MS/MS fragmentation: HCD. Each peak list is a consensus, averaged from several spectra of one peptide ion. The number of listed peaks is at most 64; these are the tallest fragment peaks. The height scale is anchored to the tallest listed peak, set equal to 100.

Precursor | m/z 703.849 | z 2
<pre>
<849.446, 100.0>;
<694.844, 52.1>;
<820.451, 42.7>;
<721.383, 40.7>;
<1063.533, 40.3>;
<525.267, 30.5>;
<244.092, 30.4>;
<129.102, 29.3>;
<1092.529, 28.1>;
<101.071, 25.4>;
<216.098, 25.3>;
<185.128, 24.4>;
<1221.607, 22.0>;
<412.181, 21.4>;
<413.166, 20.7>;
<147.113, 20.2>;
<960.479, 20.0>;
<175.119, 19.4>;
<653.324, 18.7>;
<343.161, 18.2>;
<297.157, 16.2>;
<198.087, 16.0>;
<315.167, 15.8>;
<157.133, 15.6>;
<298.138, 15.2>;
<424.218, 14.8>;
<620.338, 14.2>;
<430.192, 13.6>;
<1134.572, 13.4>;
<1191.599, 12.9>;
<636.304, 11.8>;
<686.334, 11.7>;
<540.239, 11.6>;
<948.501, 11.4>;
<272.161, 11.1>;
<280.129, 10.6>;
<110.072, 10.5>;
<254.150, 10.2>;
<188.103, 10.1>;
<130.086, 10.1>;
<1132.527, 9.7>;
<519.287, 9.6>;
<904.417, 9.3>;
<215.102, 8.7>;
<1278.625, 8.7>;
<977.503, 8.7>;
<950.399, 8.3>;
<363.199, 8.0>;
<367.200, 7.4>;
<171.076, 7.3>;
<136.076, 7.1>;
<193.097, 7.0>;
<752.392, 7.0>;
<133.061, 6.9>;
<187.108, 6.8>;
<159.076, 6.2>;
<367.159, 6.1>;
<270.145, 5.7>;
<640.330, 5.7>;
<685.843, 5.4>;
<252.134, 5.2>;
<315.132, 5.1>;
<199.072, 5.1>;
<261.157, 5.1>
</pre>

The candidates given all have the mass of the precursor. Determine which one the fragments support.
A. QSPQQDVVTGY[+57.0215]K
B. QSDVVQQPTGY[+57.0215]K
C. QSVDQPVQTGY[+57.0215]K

Select C (QSVDQPVQTGY[+57.0215]K).

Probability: 0.99
Explained peaks:
y7: 849.45
precursor-H2O++: 694.84
y4: 525.27
int(DQ): 244.09
y1-H2O: 129.10
y9: 1092.53
a1: 101.07
b2: 216.10
b4-H2O: 412.18
b4-NH3: 413.17
y1: 147.11
y8-NH3: 960.48
y5: 653.32
int(VDQ): 343.16
b3-H2O: 297.16
b2-H2O: 198.09
b3: 315.17
b3-NH3: 298.14
y3: 424.22
b4: 430.19
y10: 1191.60
y5-NH3: 636.30
b5-H2O: 540.24
a2: 188.10
y1-NH3: 130.09
int(VD): 215.10
y11: 1278.63
y8: 977.50
y2: 367.20
Y immonium: 136.08
y6: 752.39
int(SV): 187.11
int(TG): 159.08
b2-NH3: 199.07